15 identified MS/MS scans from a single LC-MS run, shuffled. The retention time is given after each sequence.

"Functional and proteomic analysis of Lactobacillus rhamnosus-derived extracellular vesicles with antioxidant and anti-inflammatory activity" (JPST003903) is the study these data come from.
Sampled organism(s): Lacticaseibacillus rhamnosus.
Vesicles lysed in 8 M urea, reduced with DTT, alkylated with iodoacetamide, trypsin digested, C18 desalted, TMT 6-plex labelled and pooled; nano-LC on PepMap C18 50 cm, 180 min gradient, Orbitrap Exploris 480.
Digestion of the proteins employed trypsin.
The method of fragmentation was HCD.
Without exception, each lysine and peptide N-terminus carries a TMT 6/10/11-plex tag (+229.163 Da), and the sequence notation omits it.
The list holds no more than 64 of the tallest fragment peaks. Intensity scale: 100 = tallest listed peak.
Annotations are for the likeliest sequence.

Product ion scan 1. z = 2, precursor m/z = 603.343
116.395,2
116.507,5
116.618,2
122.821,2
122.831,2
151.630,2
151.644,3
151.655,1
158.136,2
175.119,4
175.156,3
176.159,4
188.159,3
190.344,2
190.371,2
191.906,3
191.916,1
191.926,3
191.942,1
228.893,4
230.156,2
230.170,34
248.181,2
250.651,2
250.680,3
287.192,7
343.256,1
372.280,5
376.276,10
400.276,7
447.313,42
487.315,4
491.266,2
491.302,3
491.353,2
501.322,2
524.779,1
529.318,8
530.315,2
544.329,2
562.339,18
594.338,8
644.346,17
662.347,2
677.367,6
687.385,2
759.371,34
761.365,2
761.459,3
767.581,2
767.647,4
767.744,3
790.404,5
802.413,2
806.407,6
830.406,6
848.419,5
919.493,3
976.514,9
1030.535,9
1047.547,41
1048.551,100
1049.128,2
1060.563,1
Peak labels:
230.17: intact tag
287.19: b1
372.28: a2
376.28: y1
400.28: b2
447.31: y2
501.32: a3
529.32: b3
544.33: y3-H2O
562.34: y3
594.34: precursor-H2O^2
644.35: b4
677.37: y4
759.37: b5
802.41: a6
806.41: y5
830.41: b6
919.49: y6
Peptide: GLEDDAK (0.99)
Recorded at 48.7 min

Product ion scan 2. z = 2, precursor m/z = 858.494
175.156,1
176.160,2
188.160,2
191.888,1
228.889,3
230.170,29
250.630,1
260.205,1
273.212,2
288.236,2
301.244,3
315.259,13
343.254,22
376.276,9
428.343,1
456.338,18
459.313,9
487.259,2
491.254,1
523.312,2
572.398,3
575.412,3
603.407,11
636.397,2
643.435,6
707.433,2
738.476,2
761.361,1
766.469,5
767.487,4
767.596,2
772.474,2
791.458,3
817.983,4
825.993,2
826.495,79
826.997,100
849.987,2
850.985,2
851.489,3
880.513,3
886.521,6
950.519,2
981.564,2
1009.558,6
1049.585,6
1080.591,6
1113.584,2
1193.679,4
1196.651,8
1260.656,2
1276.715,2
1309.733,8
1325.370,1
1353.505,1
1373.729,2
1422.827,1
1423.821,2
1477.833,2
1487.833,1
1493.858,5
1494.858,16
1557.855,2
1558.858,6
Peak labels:
230.17: intact tag
315.26: a1
343.25: b1
376.28: y1
428.34: a2
456.34: b2
459.31: y2-CH4SO
523.31: y2
572.40: y3-CH4SO
575.41: a3
603.41: b3
636.40: y3
643.44: y4-CH4SO
707.43: y4
738.48: a4
766.47: b4
772.47: y5-CH4SO
826.50: precursor-CH4SO^2
827.00: precursor-CH4SO^2 13C
849.99: precursor-NH3^2
880.51: b5
886.52: y6-CH4SO
950.52: y6
981.56: a6
1009.56: b6
1049.59: y7-CH4SO
1080.59: b7
1113.58: y7
1193.68: b8
1196.65: y8-CH4SO
1260.66: y8
1276.72: b9-CH4SO
1309.73: y9-CH4SO
1373.73: y9
Peptide: ILFYNEALM[Oxidation]K (0.99)
Recorded at 133.5 min

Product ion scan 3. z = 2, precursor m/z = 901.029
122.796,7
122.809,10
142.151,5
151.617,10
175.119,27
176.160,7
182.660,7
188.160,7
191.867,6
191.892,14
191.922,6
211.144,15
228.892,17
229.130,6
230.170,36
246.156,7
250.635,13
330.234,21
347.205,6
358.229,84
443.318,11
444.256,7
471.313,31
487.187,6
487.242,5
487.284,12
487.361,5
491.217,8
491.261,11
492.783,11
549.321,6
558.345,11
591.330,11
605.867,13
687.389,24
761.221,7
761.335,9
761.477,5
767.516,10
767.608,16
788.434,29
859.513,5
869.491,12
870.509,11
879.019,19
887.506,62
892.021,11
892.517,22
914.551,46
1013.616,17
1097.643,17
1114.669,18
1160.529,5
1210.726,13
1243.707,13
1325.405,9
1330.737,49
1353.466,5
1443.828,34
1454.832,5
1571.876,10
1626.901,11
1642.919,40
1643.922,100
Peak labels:
175.12: y1
211.14: int PL
229.13: y2-NH3
230.17: intact tag
246.16: y2
330.23: a1
347.21: y3
358.23: b1
443.32: a2
471.31: b2
549.32: y10-NH3^2
558.35: b3
591.33: y5
687.39: b4
788.43: b5
859.51: a6
869.49: b6-H2O
887.51: b6
892.02: precursor-H2O^2
892.52: precursor-NH3^2
914.55: y8
1013.62: y9
1097.64: b8
1114.67: y10
1210.73: b9
1243.71: y11
1330.74: y12
1443.83: y13
Peptide: QISETVPLIMLTAR (0.99)
Recorded at 142.0 min

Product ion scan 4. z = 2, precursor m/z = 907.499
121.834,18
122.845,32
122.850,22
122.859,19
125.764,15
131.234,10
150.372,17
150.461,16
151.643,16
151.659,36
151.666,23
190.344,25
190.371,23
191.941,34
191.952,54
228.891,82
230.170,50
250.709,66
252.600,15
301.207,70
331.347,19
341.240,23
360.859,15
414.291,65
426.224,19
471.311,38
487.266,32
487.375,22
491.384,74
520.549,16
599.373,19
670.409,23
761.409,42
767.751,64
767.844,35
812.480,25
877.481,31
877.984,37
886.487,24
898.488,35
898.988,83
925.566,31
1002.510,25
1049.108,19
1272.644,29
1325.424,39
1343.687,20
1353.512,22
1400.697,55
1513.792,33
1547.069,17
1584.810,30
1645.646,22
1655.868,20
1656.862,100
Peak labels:
230.17: intact tag
301.21: b1
414.29: b2
426.22: y4
471.31: b3
599.37: b5
670.41: b6
812.48: b8
898.49: precursor-H2O^2
898.99: precursor-NH3^2
925.57: b9
1002.51: y9
1272.64: y13
1343.69: y14
1400.70: y15
1513.79: y16
Peptide: AIGAGAAAIYVSNHGGR (0.99)
Recorded at 75.1 min

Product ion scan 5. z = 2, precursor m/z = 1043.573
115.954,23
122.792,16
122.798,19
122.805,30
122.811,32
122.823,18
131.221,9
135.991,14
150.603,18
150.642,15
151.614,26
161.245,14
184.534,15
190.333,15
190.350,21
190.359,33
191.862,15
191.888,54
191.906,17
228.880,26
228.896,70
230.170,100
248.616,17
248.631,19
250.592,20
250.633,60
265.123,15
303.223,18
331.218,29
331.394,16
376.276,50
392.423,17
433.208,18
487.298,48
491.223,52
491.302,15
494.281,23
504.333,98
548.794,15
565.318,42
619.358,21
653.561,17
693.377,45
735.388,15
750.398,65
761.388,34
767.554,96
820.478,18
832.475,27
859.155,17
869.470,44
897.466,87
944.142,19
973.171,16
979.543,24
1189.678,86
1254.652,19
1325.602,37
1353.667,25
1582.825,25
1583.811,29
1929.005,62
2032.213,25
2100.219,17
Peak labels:
230.17: intact tag
303.22: a1
331.22: b1
376.28: y1
494.28: b2
504.33: y2
565.32: b3
619.36: y3
693.38: b4
750.40: b5
832.48: y5
869.47: y13-H2O^2
897.47: b6
979.54: y6
1189.68: y8
Peptide: TYAQGFPIFNVDQK (0.99)
Recorded at 134.1 min

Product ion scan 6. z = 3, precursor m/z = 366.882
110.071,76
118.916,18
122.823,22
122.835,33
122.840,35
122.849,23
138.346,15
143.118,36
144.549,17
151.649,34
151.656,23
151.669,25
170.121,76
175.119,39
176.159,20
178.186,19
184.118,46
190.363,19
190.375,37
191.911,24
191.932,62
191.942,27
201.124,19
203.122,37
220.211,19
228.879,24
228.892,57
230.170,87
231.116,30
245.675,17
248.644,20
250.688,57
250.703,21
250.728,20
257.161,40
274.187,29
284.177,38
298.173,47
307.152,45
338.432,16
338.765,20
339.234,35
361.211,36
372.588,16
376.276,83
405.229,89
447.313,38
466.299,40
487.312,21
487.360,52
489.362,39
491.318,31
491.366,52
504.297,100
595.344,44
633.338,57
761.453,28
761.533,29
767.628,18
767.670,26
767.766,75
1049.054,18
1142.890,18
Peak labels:
110.07: imm. H
175.12: y1
184.12: b1^2
230.17: intact tag
257.16: y2-NH3
274.19: y2
298.17: b3^2
339.23: a1
405.23: y3
466.30: b2
504.30: y4
595.34: b3
633.34: y5
Peptide: HVEVMVR (0.99)
Recorded at 40.1 min

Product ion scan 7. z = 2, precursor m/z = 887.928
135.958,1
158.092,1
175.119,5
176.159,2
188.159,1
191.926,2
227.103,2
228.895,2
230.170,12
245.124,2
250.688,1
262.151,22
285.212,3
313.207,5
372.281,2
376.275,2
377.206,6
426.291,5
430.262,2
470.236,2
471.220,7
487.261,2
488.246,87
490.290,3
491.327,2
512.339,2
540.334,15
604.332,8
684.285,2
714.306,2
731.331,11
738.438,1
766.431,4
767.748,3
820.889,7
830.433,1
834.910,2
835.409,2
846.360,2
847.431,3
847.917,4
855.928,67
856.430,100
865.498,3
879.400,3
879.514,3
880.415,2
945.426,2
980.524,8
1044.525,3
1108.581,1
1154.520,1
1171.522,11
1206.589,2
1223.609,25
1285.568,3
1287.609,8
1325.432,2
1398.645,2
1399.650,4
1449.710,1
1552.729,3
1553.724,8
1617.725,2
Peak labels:
158.09: y1-NH3
175.12: y1
230.17: intact tag
245.12: y2-NH3
262.15: y2
377.21: b1
426.29: b2-CH4SO
470.24: y4-H2O
471.22: y4-NH3
488.25: y4
490.29: b2
540.33: b3-CH4SO
604.33: b3
684.29: int PEVDQD
714.31: y6-NH3
731.33: y6
766.43: b5-CH4SO
830.43: b5
846.36: y7
855.93: precursor-CH4SO^2
856.43: precursor-CH4SO^2 13C
865.50: b6-CH4SO
945.43: y8
980.52: b7-CH4SO
1044.53: b7
1108.58: b8-CH4SO
1171.52: y10
1223.61: b9-CH4SO
1285.57: y11
1287.61: b9
1398.65: y12
1449.71: b11-CH4SO
Peptide: M[Oxidation]LNPEVDQDPESR (0.99)
Recorded at 78.8 min

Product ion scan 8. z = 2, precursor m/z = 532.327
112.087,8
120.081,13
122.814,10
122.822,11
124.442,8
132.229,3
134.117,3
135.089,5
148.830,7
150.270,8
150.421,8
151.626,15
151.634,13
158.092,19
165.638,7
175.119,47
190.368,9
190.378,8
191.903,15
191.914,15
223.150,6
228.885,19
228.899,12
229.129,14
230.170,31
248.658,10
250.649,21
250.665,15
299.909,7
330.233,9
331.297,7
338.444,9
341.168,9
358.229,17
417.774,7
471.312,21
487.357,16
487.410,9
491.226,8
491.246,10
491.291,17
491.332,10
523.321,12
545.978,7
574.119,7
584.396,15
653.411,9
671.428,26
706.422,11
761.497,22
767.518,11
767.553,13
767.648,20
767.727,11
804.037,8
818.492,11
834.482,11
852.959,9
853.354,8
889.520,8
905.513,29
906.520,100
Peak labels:
112.09: imm. R-NH3
120.08: imm. F
158.09: y1-NH3
175.12: y1
229.13: y2-NH3
230.17: intact tag
330.23: a1
358.23: b1
471.31: b2
523.32: precursor-H2O^2
584.40: b3
653.41: b4-H2O
671.43: b4
706.42: y6
818.49: b5
Peptide: QLISFAR (0.95)
Recorded at 91.3 min

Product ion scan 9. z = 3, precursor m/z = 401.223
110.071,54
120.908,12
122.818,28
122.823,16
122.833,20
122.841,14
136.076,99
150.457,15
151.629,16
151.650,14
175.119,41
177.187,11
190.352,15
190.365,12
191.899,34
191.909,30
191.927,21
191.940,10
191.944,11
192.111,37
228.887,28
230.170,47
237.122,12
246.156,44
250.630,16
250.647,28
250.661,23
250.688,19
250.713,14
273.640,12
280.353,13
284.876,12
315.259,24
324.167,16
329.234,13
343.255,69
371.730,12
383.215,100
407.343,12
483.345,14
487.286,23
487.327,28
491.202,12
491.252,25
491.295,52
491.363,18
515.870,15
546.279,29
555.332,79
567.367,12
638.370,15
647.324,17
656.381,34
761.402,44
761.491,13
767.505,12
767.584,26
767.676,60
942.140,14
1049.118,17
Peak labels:
110.07: imm. H
136.08: imm. Y
175.12: y1
192.11: y3^2
230.17: intact tag
246.16: y2
273.64: y4^2
315.26: a1
324.17: y5^2
343.26: b1
383.22: y3
546.28: y4
555.33: b3
638.37: b4-H2O
647.32: y5
656.38: b4
Peptide: LPDTYHAR (0.99)
Recorded at 42.2 min

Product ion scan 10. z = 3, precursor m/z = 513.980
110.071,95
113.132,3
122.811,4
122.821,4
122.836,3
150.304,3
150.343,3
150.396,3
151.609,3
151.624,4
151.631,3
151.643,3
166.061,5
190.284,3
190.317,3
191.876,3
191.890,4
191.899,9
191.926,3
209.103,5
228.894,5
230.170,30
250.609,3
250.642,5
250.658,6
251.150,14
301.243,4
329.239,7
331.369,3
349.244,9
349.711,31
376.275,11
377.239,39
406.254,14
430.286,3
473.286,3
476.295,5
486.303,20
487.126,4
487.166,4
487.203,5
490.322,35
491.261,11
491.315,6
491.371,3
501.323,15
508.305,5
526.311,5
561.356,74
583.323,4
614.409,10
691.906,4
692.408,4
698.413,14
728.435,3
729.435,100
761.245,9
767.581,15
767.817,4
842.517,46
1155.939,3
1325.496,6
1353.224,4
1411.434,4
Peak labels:
110.07: imm. H
209.10: int HA
230.17: intact tag
251.15: int LH
301.24: a1
329.24: b1
349.71: y4^2
376.28: y1
406.25: y5^2
430.29: b2
490.32: y2
501.32: b3
508.31: precursor-NH3^3
561.36: y3
614.41: b4
698.41: y4
729.44: b5
842.52: b6
Peptide: VTALDLHANK (0.99)
Recorded at 77.0 min

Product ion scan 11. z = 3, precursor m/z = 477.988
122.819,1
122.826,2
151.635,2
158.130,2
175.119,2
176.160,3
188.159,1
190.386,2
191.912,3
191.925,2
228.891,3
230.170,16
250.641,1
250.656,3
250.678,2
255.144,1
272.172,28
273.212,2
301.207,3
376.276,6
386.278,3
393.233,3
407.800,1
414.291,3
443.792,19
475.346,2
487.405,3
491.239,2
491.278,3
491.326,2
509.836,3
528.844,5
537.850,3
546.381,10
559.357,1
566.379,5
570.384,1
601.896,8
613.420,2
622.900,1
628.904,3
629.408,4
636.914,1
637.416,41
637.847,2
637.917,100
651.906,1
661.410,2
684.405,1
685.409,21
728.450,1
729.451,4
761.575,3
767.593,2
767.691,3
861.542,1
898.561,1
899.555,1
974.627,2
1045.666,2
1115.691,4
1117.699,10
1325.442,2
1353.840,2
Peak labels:
230.17: intact tag
273.21: a1
301.21: b1
376.28: y1
386.28: b3^2
414.29: b2
443.79: b4^2
475.35: y2
509.84: y5^2
528.84: b6^2
546.38: y3
566.38: y6^2
661.41: y4
Peptide: ALKDAVK (0.95)
Recorded at 69.4 min

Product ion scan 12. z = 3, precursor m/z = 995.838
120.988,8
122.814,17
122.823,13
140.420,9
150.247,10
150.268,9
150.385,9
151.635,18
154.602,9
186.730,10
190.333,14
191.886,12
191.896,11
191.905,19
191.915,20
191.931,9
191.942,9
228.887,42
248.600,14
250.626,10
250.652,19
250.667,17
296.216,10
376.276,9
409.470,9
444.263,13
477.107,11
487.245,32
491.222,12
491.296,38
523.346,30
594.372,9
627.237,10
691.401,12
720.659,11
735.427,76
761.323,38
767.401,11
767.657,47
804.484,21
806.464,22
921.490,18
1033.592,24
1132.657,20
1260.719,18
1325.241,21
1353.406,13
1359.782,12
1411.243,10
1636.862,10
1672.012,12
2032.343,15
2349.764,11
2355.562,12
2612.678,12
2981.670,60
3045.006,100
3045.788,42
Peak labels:
376.28: y1
523.35: y2
691.40: b4
735.43: y4
804.48: b5
806.46: y5
921.49: y6
1033.59: b7
1132.66: b8
1260.72: b9
1359.78: b10
Peptide: LYQGLTQVQVNEEM[Oxidation]ADDAPDFK (0.99)
Recorded at 126.5 min

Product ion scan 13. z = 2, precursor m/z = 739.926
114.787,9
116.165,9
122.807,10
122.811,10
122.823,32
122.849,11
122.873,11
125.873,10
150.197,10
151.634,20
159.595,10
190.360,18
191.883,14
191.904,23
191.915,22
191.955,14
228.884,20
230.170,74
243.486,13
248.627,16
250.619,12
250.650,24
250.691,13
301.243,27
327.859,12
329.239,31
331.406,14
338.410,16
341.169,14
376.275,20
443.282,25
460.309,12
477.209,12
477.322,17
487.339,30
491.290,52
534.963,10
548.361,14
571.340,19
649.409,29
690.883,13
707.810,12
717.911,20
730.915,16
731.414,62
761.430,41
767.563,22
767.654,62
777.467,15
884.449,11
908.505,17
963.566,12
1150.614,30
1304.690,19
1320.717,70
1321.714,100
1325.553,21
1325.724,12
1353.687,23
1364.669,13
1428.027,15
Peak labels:
230.17: intact tag
301.24: a1
329.24: b1
376.28: y1
443.28: b2
477.32: y2
548.36: y3
571.34: b3
649.41: y4
730.92: precursor-H2O^2
731.41: precursor-NH3^2
777.47: y5
908.51: y6
1150.61: y8
Peptide: VNQMQTATK (0.99)
Recorded at 50.1 min

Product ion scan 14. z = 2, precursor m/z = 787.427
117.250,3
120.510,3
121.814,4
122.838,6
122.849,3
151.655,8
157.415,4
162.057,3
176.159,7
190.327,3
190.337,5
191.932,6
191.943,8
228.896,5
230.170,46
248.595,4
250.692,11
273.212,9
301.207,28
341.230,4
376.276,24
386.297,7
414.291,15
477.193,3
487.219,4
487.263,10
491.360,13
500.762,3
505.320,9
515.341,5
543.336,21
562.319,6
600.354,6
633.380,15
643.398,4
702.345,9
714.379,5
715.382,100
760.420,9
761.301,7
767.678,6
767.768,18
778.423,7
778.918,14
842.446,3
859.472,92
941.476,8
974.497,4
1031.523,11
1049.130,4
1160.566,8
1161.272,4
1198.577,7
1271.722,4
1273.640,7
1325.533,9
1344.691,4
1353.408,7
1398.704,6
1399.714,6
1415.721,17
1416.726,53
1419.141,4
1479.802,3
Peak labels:
230.17: intact tag
273.21: a1
301.21: b1
376.28: y1
386.30: a2
414.29: b2
505.32: y2
515.34: a3
543.34: b3
600.35: b4
633.38: y3
715.38: b5
778.42: precursor-H2O^2
778.92: precursor-NH3^2
842.45: y5-NH3
859.47: y5
941.48: b7
974.50: y6
1031.52: y7
1160.57: y8
1198.58: b9
1273.64: y9
Peptide: ALEGDPEQEK (0.99)
Recorded at 58.8 min

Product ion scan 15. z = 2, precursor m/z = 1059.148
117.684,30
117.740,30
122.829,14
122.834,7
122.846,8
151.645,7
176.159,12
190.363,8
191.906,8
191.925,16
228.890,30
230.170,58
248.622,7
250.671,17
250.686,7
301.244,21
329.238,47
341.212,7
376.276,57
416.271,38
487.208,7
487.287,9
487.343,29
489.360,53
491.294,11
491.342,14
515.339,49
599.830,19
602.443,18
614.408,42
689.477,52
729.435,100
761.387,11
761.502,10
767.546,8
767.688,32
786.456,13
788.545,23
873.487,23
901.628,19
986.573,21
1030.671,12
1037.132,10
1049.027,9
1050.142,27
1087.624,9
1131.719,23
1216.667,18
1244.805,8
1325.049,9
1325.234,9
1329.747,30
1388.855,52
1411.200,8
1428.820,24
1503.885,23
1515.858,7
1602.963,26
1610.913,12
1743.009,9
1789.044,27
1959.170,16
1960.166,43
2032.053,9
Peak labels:
230.17: intact tag
301.24: a1
329.24: b1
376.28: y1
416.27: b2
487.34: a3
489.36: y2
515.34: b3
602.44: y3
614.41: b4
689.48: y4
729.44: b5
786.46: b6
788.55: y5
873.49: b7
901.63: y6
986.57: b8
1030.67: y7
1050.14: precursor-H2O^2
1087.62: b9
1131.72: y8
1216.67: b10
1244.81: y9
1329.75: b11
1388.86: y11
1428.82: b12
1503.89: y12
1515.86: b13
1602.96: y13
1610.91: b14-H2O
1789.04: y15
Peptide: VSVVDGSLTELVSILK (0.99)
Recorded at 160.1 min